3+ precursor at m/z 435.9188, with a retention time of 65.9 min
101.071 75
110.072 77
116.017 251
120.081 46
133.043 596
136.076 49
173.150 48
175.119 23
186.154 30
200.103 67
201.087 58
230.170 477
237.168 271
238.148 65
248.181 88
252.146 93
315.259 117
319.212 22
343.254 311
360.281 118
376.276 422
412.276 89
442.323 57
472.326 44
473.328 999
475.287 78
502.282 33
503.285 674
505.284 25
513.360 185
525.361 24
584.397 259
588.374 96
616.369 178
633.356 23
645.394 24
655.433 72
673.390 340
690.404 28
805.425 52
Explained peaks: 133.043 -> immonium C(cam) | 230.170 -> intact tag | 237.168 -> y(2)++ | 315.259 -> a(1) | 343.254 -> b(1) | 376.276 -> y(1) | 473.328 -> y(2) | 475.287 -> a(2) | 503.285 -> b(2) | 588.374 -> a(3) | 616.369 -> b(3) | 633.356 -> y(3) | 645.394 -> a(4) | 673.390 -> b(4)
Best candidate: (+229.16)-IC(+57.02)LGC(+57.02)PK(+229.16)
Reliability: 0.99
Next best: none
Calculated monoisotopic mass: 1304.7350 Da
Error: -0.4 ppm
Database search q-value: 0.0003
Measured neutral mass: 1304.735 Da

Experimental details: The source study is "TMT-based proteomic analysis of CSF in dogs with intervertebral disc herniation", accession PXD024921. This one is from Canis lupus familiaris. The study profiles cerebrospinal fluid proteins in dogs with intervertebral disc herniation and in healthy control dogs, to find disease-related proteins and pathways. Nine affected and six healthy dogs were labelled with TMT 10-plex across two multiplexed experiments, each including a pooled internal standard. Metabolomics was done separately. Sample conditions: material: cerebrospinal fluid; multiplexed groups: intervertebral disc herniation and healthy control, with pooled internal standard. The enzyme used for digestion was trypsin. The measurements were made on Q Exactive Plus.